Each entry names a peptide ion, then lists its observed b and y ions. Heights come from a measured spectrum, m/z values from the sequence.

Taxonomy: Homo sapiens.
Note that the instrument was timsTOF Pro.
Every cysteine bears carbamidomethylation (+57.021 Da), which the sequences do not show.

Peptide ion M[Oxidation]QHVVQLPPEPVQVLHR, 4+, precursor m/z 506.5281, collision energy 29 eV
306.152 = 55% b5(2+);
413.160 = 25% b3;
512.229 = 63% b4;
524.330 = 100% y4;
586.333 = 36% y10(2+);
611.297 = 59% b5;
739.356 = 42% b6;
751.457 = 37% y6;
848.510 = 31% y7;
852.440 = 16% b7

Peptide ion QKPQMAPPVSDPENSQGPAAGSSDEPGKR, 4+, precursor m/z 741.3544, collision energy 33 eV
391.205 = 43% b7(2+);
457.288 = 75% y4;
482.272 = 21% b4;
502.244 = 51% y10(2+);
586.289 = 39% y12(2+);
586.331 = 26% y5;
590.295 = 35% b11(2+);
614.799 = 25% y13(2+);
678.829 = 38% y14(2+);
684.350 = 24% b6;
703.343 = 4% b13(2+);
722.345 = 34% y15(2+);
760.364 = 71% b14(2+);
779.366 = 32% y16(2+);
788.390 = 32% y7;
843.888 = 5% y17(2+);
875.422 = 69% y8;
892.414 = 100% y18(2+);
932.443 = 21% y9;
949.927 = 65% y19(2+);
1003.480 = 26% y10;
1044.494 = 28% b21(2+);
1064.556 = 34% b10;
1179.583 = 26% b11;
1356.650 = 4% y14

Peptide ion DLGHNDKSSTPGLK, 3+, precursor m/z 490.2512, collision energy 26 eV
229.118 = 44% b2;
317.218 = 35% y3;
409.243 = 50% y8(2+);
414.271 = 34% y4;
515.319 = 15% y5;
537.242 = 26% b5;
602.351 = 73% y6;
605.278 = 100% b12(2+);
620.818 = 33% y12(2+);
652.269 = 38% b6;
689.383 = 46% y7;
780.363 = 24% b7;
817.478 = 52% y8;
932.505 = 22% y9;
1046.548 = 48% y10

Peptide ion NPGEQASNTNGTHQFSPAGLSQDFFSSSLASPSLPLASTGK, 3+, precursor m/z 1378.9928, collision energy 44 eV
392.214 = 21% y4;
463.251 = 48% y5;
673.388 = 46% y7;
798.338 = 27% b8;
899.385 = 16% b9;
970.557 = 33% y10;
1013.428 = 43% b10;
1057.589 = 60% y11;
1070.450 = 100% b11;
1112.504 = 67% b22(2+);
1128.626 = 58% y12;
1170.018 = 41% b23(2+);
1243.552 = 42% b24(2+);
1276.648 = 32% y26(2+);
1415.774 = 19% y15;
1675.253 = 42% b33(2+)

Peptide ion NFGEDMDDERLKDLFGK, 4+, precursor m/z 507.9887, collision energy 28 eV
319.140 = 25% b3;
351.203 = 100% y3;
464.287 = 24% y4;
488.801 = 29% y8(2+);
553.322 = 26% y9(2+);
563.210 = 30% b5;
579.314 = 23% y5;
610.835 = 32% y10(2+);
668.349 = 57% y11(2+);
707.409 = 26% y6;
733.869 = 27% y12(2+);
791.383 = 43% y13(2+);
820.493 = 18% y7;
855.904 = 28% y14(2+);
884.415 = 38% y15(2+)

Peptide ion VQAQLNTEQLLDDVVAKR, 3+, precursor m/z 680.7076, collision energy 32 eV
228.134 = 80% b2;
374.251 = 45% y3;
427.230 = 38% b4;
473.319 = 53% y4;
514.809 = 56% y9(2+);
540.314 = 26% b5;
572.388 = 12% y5;
578.838 = 38% y10(2+);
654.357 = 60% b6;
687.415 = 31% y6;
693.883 = 33% y12(2+);
750.904 = 100% y13(2+);
755.405 = 22% b7;
802.442 = 46% y7;
807.446 = 50% y14(2+);
871.476 = 60% y15(2+);
884.447 = 31% b8;
906.994 = 62% y16(2+);
915.526 = 25% y8;
1012.506 = 34% b9;
1028.610 = 55% y9;
1156.668 = 26% y10;
1386.759 = 9% y12

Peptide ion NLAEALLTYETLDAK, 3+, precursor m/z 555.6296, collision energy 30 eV
446.261 = 100% y4;
499.251 = 49% b5;
547.309 = 24% y5;
612.335 = 83% b6;
676.351 = 72% y6;
839.415 = 55% y7;
940.462 = 49% y8;
1053.546 = 74% y9

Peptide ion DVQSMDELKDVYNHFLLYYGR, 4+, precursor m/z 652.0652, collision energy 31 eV
215.103 = 51% b2;
343.161 = 45% b3;
395.204 = 63% y3;
558.267 = 61% y4;
671.351 = 18% y5;
673.338 = 100% y10(2+);
769.346 = 63% b13(2+);
780.386 = 38% y12(2+);
784.435 = 90% y6;
844.433 = 15% y13(2+);
931.504 = 58% y7;
1046.482 = 43% b9;
1068.562 = 42% y8;
1132.046 = 95% y18(2+);
1559.764 = 45% y12

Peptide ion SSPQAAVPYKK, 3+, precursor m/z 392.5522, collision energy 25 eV
275.208 = 55% y2;
400.183 = 71% b4;
438.271 = 73% y3;
501.293 = 100% y9(2+);
535.324 = 91% y4;
634.392 = 21% y5;
776.466 = 17% y7

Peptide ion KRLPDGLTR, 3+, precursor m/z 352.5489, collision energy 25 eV
276.167 = 49% y2;
285.203 = 58% b2;
389.251 = 36% y3;
398.287 = 50% b3;
446.272 = 80% y4;
495.340 = 40% b4;
561.299 = 100% y5;
658.352 = 22% y6;
667.389 = 54% b6;
771.436 = 33% y7

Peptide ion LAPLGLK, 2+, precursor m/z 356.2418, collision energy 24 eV
260.197 = 23% y2;
317.218 = 29% y3;
430.302 = 40% y4;
452.287 = 31% b5;
527.355 = 100% y5;
598.392 = 25% y6

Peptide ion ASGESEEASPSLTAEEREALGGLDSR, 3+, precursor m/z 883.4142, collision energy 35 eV
216.098 = 29% b3;
262.151 = 66% y2;
345.140 = 49% b4;
432.173 = 64% b5;
537.289 = 31% y10(2+);
547.283 = 25% y5;
561.215 = 32% b6;
601.810 = 56% y11(2+);
604.305 = 32% y6;
666.331 = 46% y12(2+);
690.258 = 53% b7;
752.374 = 27% y14(2+);
761.295 = 71% b8;
848.327 = 33% b9;
852.432 = 25% y16(2+);
866.387 = 36% b17(2+);
900.958 = 92% y17(2+);
944.474 = 100% y18(2+);
945.380 = 15% b10;
979.993 = 36% y19(2+);
1044.514 = 54% y20(2+);
1073.570 = 11% y10;
1109.035 = 27% y21(2+);
1145.496 = 4% b12;
1152.551 = 72% y22(2+);
1194.046 = 35% b24(2+);
1217.072 = 32% y23(2+);
1245.583 = 31% y24(2+)